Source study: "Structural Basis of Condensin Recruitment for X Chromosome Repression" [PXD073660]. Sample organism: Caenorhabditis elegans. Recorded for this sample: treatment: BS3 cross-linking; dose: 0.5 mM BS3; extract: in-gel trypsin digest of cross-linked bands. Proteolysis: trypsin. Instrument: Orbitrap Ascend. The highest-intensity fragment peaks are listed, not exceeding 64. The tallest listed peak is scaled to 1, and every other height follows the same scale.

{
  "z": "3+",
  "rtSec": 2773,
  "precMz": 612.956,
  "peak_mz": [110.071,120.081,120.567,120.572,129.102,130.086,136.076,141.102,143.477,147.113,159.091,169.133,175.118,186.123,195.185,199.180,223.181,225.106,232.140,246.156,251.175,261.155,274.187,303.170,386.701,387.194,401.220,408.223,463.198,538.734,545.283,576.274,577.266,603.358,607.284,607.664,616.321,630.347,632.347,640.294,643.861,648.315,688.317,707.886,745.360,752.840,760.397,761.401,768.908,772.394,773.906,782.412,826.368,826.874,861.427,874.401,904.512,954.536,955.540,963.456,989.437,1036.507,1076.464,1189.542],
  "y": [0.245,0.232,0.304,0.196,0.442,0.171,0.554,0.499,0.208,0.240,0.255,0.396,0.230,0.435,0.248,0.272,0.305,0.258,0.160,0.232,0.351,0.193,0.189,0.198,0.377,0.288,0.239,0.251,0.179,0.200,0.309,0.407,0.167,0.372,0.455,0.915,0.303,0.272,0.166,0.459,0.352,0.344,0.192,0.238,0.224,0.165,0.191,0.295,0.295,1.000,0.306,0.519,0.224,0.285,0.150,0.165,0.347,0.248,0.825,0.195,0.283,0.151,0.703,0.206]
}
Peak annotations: 110.071 is immonium H, 120.081 is immonium F, 129.102 is y1-H2O, 130.086 is y1-NH3, 147.113 is y1, 159.091 is immonium W, 261.155 is y2, 408.223 is y3, 463.198 is FEW internal, 538.734 is y9²⁺, 545.283 is y4, 607.284 is parent-NH3³⁺, 616.321 is y5, 648.315 is b4, 688.317 is y11²⁺, 745.360 is y6, 752.840 is y12²⁺, 761.401 is b5, 826.368 is y13²⁺, 826.874 is y13²⁺ isotope, 874.401 is y7, 963.456 is b7, 989.437 is y8, 1076.464 is y9, 1189.542 is y10
Best hit: K[Carbamidomethyl]FEWLSDEEAHFNK
Probability: 75%
Other contenders: [Carbamidomethyl]-KFEWLSDEEAHFNK (prob. 15%)